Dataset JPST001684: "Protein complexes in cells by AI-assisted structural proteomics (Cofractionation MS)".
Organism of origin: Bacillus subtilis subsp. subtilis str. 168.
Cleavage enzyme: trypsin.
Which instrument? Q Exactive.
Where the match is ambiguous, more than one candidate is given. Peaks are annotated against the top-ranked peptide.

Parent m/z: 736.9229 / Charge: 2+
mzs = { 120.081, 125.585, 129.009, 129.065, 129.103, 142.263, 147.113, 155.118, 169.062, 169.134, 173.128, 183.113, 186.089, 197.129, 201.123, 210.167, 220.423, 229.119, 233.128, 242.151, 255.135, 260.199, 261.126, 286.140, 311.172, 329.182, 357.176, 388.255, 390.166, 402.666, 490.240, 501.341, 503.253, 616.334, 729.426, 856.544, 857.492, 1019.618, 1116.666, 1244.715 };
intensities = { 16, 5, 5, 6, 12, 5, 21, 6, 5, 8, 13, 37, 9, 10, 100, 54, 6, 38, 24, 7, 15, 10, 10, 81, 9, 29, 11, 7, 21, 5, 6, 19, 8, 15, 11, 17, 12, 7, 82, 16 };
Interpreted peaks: [(147.113, "y1+ +K"), (260.199, "y2+ +I"), (388.255, "y3+ +Q"), (501.341, "y4+ +L"), (856.544, "y7+ +ELL"), (1019.618, "y8+ +Y"), (1116.666, "y9+ +P"), (1244.715, "y11+ +GA"), (229.119, "b2+ +N(deam)L"), (286.140, "b3+ +G"), (357.176, "b4+ +A"), (129.103, "y1-H2O+"), (201.123, "a2+"), (329.182, "a4+"), (129.065, "int. GA"), (242.151, "int. LQ"), (390.166, "int. PYE"), (503.253, "int. PYEL"), (616.334, "int. PYELL")]
First choice: N(deam)LGAPYELLLQIK (0.98)
Formula: C69H113N15O20; Monoisotopic mass: 1471.8286 Da; Matched intensity: 65%; Backbone bonds with an ion: 9 of 12; From protein: Pyridoxal 5'-phosphate synthase subunit PdxS (pdxS, P37527); Observed mass: 1471.831 Da; Stretches of unproven order: N1-L2, E7-L9